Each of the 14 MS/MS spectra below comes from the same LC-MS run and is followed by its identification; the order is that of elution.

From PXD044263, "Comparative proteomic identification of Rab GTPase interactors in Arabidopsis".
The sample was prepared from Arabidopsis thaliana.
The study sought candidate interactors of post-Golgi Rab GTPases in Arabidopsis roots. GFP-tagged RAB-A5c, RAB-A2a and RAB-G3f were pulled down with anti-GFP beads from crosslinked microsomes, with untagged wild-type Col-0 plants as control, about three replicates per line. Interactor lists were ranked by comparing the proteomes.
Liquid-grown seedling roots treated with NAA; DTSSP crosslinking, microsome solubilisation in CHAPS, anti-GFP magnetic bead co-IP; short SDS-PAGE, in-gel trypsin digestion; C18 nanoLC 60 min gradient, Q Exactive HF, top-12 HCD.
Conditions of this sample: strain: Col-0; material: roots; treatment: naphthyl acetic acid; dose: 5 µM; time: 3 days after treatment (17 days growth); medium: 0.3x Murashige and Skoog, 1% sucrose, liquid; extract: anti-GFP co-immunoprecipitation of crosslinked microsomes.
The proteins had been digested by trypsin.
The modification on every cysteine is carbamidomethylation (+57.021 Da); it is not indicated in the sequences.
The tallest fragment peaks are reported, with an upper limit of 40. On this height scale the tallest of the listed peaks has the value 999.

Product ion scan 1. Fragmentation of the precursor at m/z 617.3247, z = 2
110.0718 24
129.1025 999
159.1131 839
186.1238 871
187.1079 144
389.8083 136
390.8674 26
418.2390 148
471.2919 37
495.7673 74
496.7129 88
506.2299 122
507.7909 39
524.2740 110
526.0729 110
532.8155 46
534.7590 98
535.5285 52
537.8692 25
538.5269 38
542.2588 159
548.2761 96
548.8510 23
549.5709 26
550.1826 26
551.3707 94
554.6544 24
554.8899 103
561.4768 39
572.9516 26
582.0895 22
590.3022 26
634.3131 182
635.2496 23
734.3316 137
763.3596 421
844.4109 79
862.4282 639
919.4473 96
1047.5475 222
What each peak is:
y(3) +RDK	418.2390
y(5) +TD	634.3131
y(6) +E	763.3596
y(7) +V	862.4282
y(8)++ +K	495.7673
y(9) +G	1047.5475
y(9)++	524.2740
b(2) +SV	187.1079
b(5) +GKV	471.2919
y(1)-H2O	129.1025
y(7)-H2O	844.4109
a(2)	159.1131
int(GK)	186.1238
Best match: SVGKVETDRDK [confident]

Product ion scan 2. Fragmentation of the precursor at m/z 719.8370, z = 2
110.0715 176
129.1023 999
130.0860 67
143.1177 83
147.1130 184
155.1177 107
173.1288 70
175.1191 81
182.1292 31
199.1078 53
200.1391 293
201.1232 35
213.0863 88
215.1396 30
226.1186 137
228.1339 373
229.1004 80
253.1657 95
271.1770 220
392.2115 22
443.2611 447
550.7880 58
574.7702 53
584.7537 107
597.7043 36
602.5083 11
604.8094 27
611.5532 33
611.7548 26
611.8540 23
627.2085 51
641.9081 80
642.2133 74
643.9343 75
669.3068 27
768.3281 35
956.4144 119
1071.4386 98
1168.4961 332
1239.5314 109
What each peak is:
y(1) +K	147.1130
y(6)	768.3281
y(8) +ST	956.4144
y(9) +D	1071.4386
y(10) +P	1168.4961
y(10)++	584.7537
y(11) +A	1239.5314
b(2) +AK	200.1391
b(3) +A	271.1770
y(1)-H2O	129.1023
y(1)-NH3	130.0860
y(11)-NH3++	611.7548
b(2)-H2O	182.1292
b(3)-H2O	253.1657
Best match: AKAPDSTCCSTLK [confident]

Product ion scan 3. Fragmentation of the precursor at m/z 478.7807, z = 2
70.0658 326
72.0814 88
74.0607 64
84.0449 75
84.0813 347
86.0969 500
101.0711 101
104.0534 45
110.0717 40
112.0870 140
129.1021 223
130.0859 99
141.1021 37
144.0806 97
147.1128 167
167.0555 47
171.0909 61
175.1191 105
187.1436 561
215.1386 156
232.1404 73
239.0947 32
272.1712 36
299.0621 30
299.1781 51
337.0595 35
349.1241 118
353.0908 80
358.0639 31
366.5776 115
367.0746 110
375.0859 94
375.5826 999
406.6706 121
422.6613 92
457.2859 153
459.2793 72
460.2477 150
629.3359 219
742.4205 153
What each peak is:
y(1) +R	175.1191
y(2) +P	272.1712
y(4) +GK	457.2859
y(6) +GD	629.3359
y(7) +I	742.4205
b(2) +TL	215.1386
a(1)	74.0607
a(2)	187.1436
Imm-P	70.0658
Imm-K-NH3	84.0813
Imm-L/I	86.0969
Imm-R-NH3	112.0870
Best match: TLIGDGKPR [confident]

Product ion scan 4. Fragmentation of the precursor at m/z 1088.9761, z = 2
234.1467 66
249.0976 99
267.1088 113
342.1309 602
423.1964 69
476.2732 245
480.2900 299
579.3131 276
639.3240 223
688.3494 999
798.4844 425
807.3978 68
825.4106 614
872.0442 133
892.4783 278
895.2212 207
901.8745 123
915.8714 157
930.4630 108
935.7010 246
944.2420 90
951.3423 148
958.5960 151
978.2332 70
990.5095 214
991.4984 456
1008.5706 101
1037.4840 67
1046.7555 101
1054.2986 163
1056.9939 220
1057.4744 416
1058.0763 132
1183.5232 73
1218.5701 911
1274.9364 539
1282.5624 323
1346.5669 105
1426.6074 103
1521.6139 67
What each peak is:
y(2) +SK	234.1467
y(4) +EI	476.2732
y(6) +PD	688.3494
y(7) +H	825.4106
b(5)	639.3240
b(7) +QY	930.4630
b(14)++	915.8714
y(7)-H2O	807.3978
y(11)-CH4SO	1346.5669
y(12)-NH3	1521.6139
int(PDE)	342.1309
Best match: LKEHMQYCM[Oxidation]DHPDEISK [probable]

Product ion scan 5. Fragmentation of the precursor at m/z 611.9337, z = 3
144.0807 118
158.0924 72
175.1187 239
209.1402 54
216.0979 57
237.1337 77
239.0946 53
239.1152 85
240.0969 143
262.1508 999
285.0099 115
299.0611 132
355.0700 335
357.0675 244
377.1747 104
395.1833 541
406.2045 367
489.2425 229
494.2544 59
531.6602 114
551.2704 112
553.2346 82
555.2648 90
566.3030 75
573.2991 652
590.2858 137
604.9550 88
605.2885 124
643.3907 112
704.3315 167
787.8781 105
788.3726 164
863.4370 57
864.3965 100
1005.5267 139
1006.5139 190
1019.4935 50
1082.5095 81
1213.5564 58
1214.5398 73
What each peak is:
y(1) +R	175.1187
y(4) +SSG	406.2045
y(5) +M[Oxidation]	553.2346
b(3) +AWH	395.1833
b(4) +V	494.2544
b(5) +G	551.2704
b(8) +PTD	864.3965
y(1)-NH3	158.0924
y(5)-CH4SO	489.2425
y(6)-CH4SO	590.2858
y(7)-CH4SO	704.3315
b(3)-H2O	377.1747
Best match: AWHVGPTDSDNTM[Oxidation]SSGR [probable]

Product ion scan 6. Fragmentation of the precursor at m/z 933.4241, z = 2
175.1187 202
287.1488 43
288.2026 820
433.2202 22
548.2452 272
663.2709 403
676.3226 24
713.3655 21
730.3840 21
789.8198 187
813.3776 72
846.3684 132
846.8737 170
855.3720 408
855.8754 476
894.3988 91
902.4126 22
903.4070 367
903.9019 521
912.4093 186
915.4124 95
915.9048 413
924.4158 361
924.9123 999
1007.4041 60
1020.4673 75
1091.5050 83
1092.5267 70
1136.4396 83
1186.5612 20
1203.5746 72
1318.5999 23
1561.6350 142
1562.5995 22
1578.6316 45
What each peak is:
y(1) +R	175.1187
y(2) +L	288.2026
y(6)	730.3840
y(10)	1203.5746
y(11) +D	1318.5999
b(3) +[Acetyl]-SFR	433.2202
b(4) +D	548.2452
b(5) +D	663.2709
b(8) +NTE	1007.4041
b(9) +E	1136.4396
b(13)	1578.6316
b(13)++	789.8198
b(14)++ +L	846.3684
y(6)-NH3	713.3655
y(10)-NH3	1186.5612
b(13)-NH3	1561.6350
p-H2O++	924.4158
p-NH3++	924.9123
b(14)++ 13C	846.8737
Best match: [Acetyl]-SFRDDNTEEGRNDLR [confident]

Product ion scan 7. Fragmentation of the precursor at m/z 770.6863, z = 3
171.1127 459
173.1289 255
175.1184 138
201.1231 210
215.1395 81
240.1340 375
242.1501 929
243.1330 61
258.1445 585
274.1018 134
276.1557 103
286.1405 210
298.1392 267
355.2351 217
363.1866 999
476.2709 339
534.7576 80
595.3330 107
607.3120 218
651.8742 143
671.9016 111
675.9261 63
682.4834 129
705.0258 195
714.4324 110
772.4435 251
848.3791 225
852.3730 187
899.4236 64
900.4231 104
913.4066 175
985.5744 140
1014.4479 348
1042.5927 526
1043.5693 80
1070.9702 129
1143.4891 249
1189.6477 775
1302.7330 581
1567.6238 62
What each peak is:
y(2) +EK	276.1557
y(3) +S	363.1866
y(4) +I	476.2709
y(5) +M	607.3120
y(7) +EY	899.4236
y(8) +D	1014.4479
y(9) +E	1143.4891
y(14)++	848.3791
b(2) +VA	171.1127
b(3) +D	286.1405
b(15)++	852.3730
a(3)	258.1445
int(ADS)	274.1018
Best match: VADSLEKGTEHEDEYMISEK [confident]

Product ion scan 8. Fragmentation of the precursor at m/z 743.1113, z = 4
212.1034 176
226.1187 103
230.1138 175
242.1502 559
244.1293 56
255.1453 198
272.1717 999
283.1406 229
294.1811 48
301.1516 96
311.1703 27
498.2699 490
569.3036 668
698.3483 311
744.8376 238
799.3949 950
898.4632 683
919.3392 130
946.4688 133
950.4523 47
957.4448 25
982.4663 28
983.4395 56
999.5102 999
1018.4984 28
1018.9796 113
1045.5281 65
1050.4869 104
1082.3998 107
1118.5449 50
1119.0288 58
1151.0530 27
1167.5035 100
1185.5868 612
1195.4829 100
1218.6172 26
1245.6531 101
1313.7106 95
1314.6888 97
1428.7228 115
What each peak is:
y(2) +PR	272.1717
y(4) +PE	498.2699
y(5) +A	569.3036
y(6) +E	698.3483
y(7) +T	799.3949
y(8) +V	898.4632
y(9) +T	999.5102
y(10) +W	1185.5868
y(12) +DK	1428.7228
y(17)++	1050.4869
b(3) +VAA	242.1502
y(2)-NH3	255.1453
int(AAS-H2O)	212.1034
int(AAS)	230.1138
int(DK)	244.1293
int(AAAS)	301.1516
Best match: VAAASAAQSLHCQM[Oxidation]VDKWTVTEAPEPR [confident]

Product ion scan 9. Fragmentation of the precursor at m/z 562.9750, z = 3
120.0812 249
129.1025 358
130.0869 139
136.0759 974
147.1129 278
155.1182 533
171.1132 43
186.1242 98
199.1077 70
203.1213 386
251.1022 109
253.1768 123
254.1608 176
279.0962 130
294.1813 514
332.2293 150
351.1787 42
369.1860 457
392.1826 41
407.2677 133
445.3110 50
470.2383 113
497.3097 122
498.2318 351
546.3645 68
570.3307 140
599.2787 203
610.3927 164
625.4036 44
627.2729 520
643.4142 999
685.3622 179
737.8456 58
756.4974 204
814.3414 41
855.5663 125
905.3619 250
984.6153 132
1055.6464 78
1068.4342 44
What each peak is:
y(1) +K	147.1129
y(3) +GK	332.2293
y(4) +I	445.3110
y(5) +T	546.3645
y(6) +P	643.4142
y(7) +I	756.4974
y(8) +V	855.5663
y(9) +E	984.6153
y(10) +A	1055.6464
y(1)-H2O	129.1025
y(1)-NH3	130.0869
y(6)-H2O	625.4036
b(9)-H2O	814.3414
a(2)	203.1213
int(PTIGK)	497.3097
Best match: VMGTGDAAEVIPTIGKK [confident]

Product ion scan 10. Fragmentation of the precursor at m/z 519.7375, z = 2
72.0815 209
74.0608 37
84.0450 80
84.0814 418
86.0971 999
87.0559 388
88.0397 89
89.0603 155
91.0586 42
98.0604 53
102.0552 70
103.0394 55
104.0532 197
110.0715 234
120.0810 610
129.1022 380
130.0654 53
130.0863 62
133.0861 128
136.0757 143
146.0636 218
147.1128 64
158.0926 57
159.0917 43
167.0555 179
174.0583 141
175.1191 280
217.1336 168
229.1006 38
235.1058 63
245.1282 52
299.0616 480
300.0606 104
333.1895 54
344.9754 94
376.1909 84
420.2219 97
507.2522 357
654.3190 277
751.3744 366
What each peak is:
y(1) +R	175.1191
y(3) +GT	333.1895
y(4) +S	420.2219
y(5) +S	507.2522
y(6) +F	654.3190
y(7) +P	751.3744
y(7)++	376.1909
b(1) +[Acetyl]-M	174.0583
y(1)-NH3	158.0926
a(1)	146.0636
Imm-T	74.0608
Imm-N	87.0559
Imm-M	104.0532
Imm-F	120.0810
Best match: [Acetyl]-MNPFSSGTR [confident]

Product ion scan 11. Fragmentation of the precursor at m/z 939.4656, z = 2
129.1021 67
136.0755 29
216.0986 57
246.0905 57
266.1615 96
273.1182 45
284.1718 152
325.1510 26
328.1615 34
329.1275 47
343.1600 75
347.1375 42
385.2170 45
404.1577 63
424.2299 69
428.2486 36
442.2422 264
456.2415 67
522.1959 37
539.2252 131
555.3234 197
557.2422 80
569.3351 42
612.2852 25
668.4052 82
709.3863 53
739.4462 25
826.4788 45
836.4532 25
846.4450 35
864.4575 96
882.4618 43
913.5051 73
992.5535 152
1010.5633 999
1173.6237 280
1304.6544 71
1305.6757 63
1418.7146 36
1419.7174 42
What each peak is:
y(2) +HK	284.1718
y(3) +T	385.2170
y(4) +G	442.2422
y(5) +L	555.3234
y(6) +L	668.4052
y(7) +A	739.4462
y(8) +S	826.4788
y(9) +S	913.5051
y(10) +P	1010.5633
y(11) +Y	1173.6237
y(12) +M	1304.6544
y(13) +N	1418.7146
y(1)-H2O	129.1021
y(2)-H2O	266.1615
y(4)-H2O	424.2299
y(10)-H2O	992.5535
b(6)-NH3	557.2422
int(TN)	216.0986
int(NM)	246.0905
int(GTN)	273.1182
int(TNM-H2O)	329.1275
int(PSSA)	343.1600
int(TNM)	347.1375
int(MGTN)	404.1577
int(PSSAL)	456.2415
Imm-Y	136.0755
y(13) 13C	1419.7174
Best match: LGMGTNMYPSSALLGTHK [confident]

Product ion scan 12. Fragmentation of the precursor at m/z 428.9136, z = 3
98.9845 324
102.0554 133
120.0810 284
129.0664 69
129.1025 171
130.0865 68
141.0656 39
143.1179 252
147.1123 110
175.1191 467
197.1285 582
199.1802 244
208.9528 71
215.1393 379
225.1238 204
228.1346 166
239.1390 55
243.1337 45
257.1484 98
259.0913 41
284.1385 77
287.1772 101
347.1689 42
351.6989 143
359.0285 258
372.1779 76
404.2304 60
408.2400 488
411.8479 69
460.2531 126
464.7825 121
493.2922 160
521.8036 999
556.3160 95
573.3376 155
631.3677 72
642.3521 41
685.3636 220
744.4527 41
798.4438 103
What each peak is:
y(1) +R	175.1191
y(4)++ +ELR	287.1772
y(5)++ +E	351.6989
y(6)++ +I	408.2400
y(7)++ +L	464.7825
y(8)++ +G	493.2922
y(9)++ +G	521.8036
b(2) +EL	243.1337
y(4)-NH3	556.3160
y(5)-NH3	685.3636
y(6)-NH3	798.4438
b(2)-H2O	225.1238
a(1)	102.0554
a(2)	215.1393
int(LGG)	228.1346
int(EE)	259.0913
int(IEE)	372.1779
Best match: ELGGLIEELRR [confident]

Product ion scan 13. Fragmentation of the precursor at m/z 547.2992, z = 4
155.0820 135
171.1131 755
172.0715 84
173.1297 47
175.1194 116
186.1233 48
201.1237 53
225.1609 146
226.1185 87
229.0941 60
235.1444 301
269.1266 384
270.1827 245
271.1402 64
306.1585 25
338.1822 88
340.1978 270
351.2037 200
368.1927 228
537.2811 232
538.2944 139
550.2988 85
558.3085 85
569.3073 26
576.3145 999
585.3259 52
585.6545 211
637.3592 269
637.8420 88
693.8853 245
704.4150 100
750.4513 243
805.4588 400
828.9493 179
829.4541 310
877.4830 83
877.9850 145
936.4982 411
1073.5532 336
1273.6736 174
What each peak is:
y(3) +GFK	351.2037
y(5) +PQ	576.3145
y(6) +K	704.4150
y(7) +T	805.4588
y(8) +M	936.4982
y(9) +H	1073.5532
y(9)++	537.2811
y(11) +SL	1273.6736
y(12)++ +L	693.8853
y(15)++ +GNV	828.9493
y(16)++ +P	877.4830
y(16)+++	585.3259
b(2) +VA	171.1131
b(3) +V	270.1827
b(6)-H2O	569.3073
int(PG)	155.0820
int(GN)	172.0715
int(LS-CO)	173.1297
int(LS)	201.1237
int(PQ)	226.1185
int(PGN)	269.1266
int(GNV)	271.1402
int(SLH)	338.1822
int(PGNV)	368.1927
y(15)++ 13C	829.4541
y(16)++ 13C	877.9850
Best match: VAVYPGNVLSLHMTKPQGFK [confident]

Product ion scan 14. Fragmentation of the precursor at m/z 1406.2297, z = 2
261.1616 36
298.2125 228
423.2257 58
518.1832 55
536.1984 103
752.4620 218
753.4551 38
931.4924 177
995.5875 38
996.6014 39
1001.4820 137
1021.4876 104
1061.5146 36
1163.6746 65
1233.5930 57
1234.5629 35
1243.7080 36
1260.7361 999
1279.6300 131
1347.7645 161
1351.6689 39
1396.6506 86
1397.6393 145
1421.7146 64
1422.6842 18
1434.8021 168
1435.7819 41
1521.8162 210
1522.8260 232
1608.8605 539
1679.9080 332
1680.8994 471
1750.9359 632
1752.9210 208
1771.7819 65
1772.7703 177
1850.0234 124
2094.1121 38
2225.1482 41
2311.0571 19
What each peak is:
y(7)	752.4620
y(9) +SR	995.5875
y(11) +PA	1163.6746
y(12) +P	1260.7361
y(13) +S	1347.7645
y(14) +S	1434.8021
y(15) +S	1521.8162
y(16) +S	1608.8605
y(17) +A	1679.9080
y(18) +A	1750.9359
y(19) +V	1850.0234
y(21) +DE	2094.1121
b(3) +ALL	298.2125
b(10)	1061.5146
y(12)-NH3	1243.7080
b(21)-H2O++	1021.4876
int(LF)	261.1616
int(PPID)	423.2257
y(15) 13C	1522.8260
y(17) 13C	1680.8994
Best match: ALLFGSEDEVAASSSSPPASRPPIDVLV [probable]